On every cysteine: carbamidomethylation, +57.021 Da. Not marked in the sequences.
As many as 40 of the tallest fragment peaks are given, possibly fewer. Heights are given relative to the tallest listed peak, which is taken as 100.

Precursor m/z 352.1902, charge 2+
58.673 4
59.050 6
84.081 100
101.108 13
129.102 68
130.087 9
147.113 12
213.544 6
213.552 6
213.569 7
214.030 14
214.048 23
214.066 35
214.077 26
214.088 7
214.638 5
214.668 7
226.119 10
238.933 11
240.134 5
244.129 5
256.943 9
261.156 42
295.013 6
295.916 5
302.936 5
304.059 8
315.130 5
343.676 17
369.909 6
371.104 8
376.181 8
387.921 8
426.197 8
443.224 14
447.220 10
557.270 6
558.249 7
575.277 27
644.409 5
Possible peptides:
  KEQGGGK	70%
  anything else	30%
Peak labels: imm(K-NH3) at 84.081 | a1 at 101.108 | y1-H2O at 129.102 | y1-NH3 at 130.087 | y1 at 147.113 | b2-H2O at 240.134 | y3-NH3 at 244.129 | y3 at 261.156 | internal EQG at 315.130 | parent-NH3²⁺ at 343.676 | b4-NH3 at 426.197 | b4 at 443.224 | b6 at 557.270 | y6-NH3 at 558.249 | y6 at 575.277

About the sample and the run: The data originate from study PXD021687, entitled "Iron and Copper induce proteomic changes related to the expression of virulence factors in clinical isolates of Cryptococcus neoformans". This sample is of Cryptococcus neoformans VNI origin. Conditions of this sample: strain: clinical isolate 2807 (VNI); material: cytoplasmic protein extract of yeast cells; medium: minimal medium. enzyme=trypsin. Spectra were acquired on Q Exactive HF.